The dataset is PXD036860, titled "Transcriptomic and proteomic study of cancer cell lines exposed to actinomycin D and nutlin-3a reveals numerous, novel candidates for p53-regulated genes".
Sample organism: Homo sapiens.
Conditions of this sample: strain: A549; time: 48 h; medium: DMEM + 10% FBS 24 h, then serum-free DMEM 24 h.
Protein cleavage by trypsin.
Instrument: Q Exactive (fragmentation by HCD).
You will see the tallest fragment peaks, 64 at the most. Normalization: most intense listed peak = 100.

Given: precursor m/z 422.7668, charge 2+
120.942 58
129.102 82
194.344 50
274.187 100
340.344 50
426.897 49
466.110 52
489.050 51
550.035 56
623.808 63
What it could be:
* KLLSEVR: uncertain, 60%
Precursor neutral mass: 843.519 Da
Ion assignments:
* 274.187 = y2